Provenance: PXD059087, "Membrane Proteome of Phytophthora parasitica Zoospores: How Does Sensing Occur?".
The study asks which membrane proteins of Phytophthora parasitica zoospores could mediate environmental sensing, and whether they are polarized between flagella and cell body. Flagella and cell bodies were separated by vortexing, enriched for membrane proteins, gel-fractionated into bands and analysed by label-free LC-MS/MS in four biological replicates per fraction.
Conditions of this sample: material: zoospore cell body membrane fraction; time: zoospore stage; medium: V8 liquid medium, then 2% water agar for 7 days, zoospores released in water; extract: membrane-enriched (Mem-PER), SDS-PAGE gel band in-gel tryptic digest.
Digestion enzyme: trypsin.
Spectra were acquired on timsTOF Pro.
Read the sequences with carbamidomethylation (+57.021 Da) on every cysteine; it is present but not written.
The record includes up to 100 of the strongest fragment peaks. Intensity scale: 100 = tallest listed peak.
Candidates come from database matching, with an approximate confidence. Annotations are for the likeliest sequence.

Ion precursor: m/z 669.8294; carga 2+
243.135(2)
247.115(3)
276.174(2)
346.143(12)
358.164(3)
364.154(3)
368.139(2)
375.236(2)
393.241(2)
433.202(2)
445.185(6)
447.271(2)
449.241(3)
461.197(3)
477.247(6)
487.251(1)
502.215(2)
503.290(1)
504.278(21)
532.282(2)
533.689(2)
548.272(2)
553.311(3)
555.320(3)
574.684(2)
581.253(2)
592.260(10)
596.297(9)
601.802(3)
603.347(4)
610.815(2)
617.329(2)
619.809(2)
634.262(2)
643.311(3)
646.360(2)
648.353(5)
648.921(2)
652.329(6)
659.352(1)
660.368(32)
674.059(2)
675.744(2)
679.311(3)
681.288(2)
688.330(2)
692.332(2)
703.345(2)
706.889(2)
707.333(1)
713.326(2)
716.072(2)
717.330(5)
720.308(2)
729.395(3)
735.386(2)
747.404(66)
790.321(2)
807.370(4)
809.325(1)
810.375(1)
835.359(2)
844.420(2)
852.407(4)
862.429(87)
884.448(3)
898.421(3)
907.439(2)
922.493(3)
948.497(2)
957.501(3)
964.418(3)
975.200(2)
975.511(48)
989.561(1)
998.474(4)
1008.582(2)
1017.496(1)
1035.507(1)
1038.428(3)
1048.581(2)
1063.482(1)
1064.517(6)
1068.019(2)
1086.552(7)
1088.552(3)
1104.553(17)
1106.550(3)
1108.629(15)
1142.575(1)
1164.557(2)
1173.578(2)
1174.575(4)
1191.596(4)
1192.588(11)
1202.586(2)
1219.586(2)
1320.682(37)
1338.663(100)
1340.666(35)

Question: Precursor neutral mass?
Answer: Taking the proton mass 1.00728 off the m/z and then multiplying by 2 gives 1337.644 Da.

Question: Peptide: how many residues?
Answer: Residue count: 12.

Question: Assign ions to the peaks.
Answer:
375.236  y3 +VTR
504.278  y4 +E
603.347  y5 +V
660.368  y6 +G
747.404  y7 +S
862.429  y8 +D
975.511  y9 +L
1104.553  y10 +E
1191.596  y11 +S
596.297  y11^2+
364.154  b3 +FSE
592.260  b5 +LD
964.418  b9
487.251  y4-17
729.395  y7-18
844.420  y8-18
957.501  y9-18
1086.552  y10-18
1173.578  y11-18
346.143  b3-18
1338.663  p
243.135  int(EL)
358.164  int(ELD)

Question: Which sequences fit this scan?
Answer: FSELDSGVEVTR, 0.99

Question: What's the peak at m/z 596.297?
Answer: The signal at m/z 596.297 is annotated y11^2+: the last 11 residues (SELDSGVEVTR), charge 2+.